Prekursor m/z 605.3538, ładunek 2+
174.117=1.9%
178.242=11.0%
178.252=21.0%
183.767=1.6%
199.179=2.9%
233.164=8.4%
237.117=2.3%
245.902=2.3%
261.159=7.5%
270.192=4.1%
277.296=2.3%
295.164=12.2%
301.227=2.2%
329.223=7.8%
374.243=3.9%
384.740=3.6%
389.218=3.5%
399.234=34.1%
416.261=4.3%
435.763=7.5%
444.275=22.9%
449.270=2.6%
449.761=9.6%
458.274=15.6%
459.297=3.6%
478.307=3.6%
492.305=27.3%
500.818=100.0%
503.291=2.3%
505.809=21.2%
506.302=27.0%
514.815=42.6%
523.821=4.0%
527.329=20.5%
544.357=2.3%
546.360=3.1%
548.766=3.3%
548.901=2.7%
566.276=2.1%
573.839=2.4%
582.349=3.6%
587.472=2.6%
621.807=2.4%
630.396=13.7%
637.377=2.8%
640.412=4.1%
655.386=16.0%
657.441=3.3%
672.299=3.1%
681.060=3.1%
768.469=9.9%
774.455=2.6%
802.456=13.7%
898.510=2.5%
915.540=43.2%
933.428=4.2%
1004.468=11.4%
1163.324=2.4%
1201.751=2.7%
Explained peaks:
internal FL-28	233.164
internal FL	261.159
b2	270.192
y2	295.164
internal FLL	374.243
internal QFL	389.218
b3	399.234
b7-18^2+	449.270
b7-17^2+	449.761
b7^2+	458.274
b8-18^2+	505.809
b8-17^2+	506.302
b8^2+	514.815
b4	527.329
b5-18	637.377
b5	655.386
a6	774.455
b6	802.456
b7-17	898.510
b7	915.540
Plausible peptides:
1) RIEKQFLLY | secure
Formula: C58H92N14O14; Mass error: +1.1 ppm; Intensity explained: 48%; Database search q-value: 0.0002; Protein: Vacuole membrane protein 1 (VMP1, Q96GC9); Species: Homo sapiens; Residues whose order the peaks leave open: R1-I2

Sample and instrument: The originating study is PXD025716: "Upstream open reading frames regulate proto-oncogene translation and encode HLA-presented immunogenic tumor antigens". The biological source of the sample is Homo sapiens. Digestion enzyme: none used. Method used for fragmentation: CID.